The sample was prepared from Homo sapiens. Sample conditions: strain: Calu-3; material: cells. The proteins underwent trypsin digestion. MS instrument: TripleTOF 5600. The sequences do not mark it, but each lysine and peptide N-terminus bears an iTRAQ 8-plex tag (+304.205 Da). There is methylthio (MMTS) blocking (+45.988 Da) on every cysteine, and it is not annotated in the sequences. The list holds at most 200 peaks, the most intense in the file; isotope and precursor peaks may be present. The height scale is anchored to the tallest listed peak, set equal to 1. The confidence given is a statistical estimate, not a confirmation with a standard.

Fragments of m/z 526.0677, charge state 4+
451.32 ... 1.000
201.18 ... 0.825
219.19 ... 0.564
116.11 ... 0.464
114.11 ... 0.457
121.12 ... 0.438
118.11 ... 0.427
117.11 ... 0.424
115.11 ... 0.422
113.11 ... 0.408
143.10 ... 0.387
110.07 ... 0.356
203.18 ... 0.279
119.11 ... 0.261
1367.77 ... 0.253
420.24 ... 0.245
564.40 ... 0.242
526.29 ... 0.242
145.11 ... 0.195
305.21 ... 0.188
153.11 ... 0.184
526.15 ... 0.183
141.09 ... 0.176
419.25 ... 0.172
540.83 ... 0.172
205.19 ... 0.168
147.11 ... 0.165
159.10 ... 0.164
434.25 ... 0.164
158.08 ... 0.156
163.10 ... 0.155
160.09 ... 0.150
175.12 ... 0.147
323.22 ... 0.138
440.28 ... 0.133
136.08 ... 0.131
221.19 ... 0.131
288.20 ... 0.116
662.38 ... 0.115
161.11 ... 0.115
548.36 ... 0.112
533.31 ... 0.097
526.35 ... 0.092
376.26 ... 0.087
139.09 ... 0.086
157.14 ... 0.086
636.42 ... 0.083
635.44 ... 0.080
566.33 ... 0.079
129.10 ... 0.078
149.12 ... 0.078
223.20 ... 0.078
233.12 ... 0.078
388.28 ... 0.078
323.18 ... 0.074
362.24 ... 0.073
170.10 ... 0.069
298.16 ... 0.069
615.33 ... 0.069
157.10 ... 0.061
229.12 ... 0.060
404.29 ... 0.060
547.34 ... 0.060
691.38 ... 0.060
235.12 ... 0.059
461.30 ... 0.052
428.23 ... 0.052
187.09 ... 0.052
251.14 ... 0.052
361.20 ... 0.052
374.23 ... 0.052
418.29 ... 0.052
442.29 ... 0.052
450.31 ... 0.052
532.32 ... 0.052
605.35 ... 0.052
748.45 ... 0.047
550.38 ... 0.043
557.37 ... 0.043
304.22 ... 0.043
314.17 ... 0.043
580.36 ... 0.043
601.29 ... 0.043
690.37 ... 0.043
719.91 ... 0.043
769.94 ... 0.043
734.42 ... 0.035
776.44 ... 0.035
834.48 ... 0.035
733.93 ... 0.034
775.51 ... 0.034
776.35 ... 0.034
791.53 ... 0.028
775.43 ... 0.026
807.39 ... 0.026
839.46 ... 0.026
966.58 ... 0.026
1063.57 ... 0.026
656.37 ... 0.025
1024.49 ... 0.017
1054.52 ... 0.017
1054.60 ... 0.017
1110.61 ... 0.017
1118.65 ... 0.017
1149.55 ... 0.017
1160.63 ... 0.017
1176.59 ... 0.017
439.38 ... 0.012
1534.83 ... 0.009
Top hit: DKLDETGVALK
Reliability: 0.99
Not ruled out: nothing close
Mods: only the fixed ones | Calculated mass: 2100.2558 Da | Precursor error: -6.7 ppm | Intensity explained: 36% | Bond coverage: 7 of 10 | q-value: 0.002
Ion assignments:
ion	m/z
reporter ion	113.11
reporter ion	114.11
reporter ion	115.11
reporter ion	116.11
reporter ion	117.11
reporter ion	118.11
reporter ion	119.11
reporter ion	121.12
y1+	451.32
b4-NH3++	532.32
b4++	540.83
y2+	564.40
b5++	605.35
y3+	635.44
y5+	791.53
y8-H2O+	1118.65
b7+	1367.77